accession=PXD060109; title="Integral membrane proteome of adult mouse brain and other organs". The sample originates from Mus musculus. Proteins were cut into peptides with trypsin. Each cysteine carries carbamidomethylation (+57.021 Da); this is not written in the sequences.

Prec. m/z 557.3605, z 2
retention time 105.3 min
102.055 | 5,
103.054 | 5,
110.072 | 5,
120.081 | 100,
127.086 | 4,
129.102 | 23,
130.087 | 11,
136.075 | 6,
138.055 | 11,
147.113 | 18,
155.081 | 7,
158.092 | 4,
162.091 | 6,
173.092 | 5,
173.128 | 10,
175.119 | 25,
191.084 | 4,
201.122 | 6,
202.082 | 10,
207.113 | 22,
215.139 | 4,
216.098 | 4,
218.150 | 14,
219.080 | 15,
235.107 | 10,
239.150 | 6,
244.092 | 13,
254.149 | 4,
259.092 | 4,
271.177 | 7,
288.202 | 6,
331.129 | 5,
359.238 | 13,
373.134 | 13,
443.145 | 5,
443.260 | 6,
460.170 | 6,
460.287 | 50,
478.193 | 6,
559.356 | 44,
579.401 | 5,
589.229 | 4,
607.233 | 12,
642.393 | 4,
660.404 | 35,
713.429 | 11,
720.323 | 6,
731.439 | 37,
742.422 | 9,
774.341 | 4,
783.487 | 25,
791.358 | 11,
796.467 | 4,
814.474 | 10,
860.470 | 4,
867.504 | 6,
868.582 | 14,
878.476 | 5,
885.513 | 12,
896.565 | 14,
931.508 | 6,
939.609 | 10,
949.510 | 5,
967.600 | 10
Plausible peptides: {"VRLPLFGLAK": "90%"}
Modified residues: none; Formula: C54H92N14O11; Theoretical neutral mass: 1112.7070 Da; Precursor error: -0.5 ppm; Intensity explained: 33%; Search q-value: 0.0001; Protein match: Periaxin (Prx, O55103); Neutral mass: 1112.706 Da; Order not fixed by the main ion series: V1-L5, F6-G7
Marked peaks:
120.08	F immonium
129.10	y1-H2O
130.09	y1-NH3
147.11	y1
201.12	y2-NH3
218.15	y2
239.15	b2-NH3
579.40	b5
783.49	b7
868.58	a8
896.57	b8
939.61	a9
967.60	b9